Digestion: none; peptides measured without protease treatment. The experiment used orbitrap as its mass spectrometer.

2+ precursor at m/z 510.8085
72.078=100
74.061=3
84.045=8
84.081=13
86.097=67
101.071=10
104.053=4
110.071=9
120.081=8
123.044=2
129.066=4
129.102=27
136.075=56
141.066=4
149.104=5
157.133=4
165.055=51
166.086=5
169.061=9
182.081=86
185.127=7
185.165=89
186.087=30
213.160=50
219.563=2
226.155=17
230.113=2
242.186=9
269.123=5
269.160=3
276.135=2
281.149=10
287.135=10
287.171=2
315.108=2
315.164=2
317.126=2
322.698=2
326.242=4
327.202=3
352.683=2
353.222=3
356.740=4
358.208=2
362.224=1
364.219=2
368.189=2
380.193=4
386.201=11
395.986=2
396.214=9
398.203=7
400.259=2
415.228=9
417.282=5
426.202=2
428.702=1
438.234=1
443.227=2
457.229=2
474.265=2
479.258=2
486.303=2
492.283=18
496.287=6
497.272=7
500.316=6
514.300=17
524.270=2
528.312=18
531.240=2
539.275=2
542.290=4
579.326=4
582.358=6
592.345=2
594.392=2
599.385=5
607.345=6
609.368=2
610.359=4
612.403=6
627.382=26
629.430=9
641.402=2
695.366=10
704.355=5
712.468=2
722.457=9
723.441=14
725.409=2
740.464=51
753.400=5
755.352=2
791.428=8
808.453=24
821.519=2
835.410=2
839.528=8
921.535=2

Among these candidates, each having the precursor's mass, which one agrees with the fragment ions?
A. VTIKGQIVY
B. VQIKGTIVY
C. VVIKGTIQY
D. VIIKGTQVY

D: VIIKGTQVY. Number of matched b and y ions: 6 for A, 6 for B, 4 for C and 10 for D.

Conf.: near certain, 99%
Labelled peaks: imm V = 72.08; imm T = 74.06; imm Q-NH3 = 84.05; imm K-NH3 = 84.08; imm L/I = 86.10; imm Q = 101.07; imm Y = 136.08; y1+ = 182.08; a2+ = 185.17; b2+ = 213.16; int(TQ) = 230.11; int(IK) = 242.19; int(GTQ-H2O) = 269.12; int(KGT-H2O) = 269.16; y2+ = 281.15; int(GTQ) = 287.14; int(KGT) = 287.17; b3+ = 326.24; b7-NH3++ = 362.22; int(GTQV) = 386.20; y7-NH3++ = 396.21; int(KGTQ) = 415.23; b6-H2O+ = 594.39; b6+ = 612.40; y6+ = 695.37; a7+ = 712.47; b7-H2O+ = 722.46; b7-NH3+ = 723.44; b7+ = 740.46; y7-NH3+ = 791.43; y7+ = 808.45; b8-H2O+ = 821.52; b8+ = 839.53; y8+ = 921.54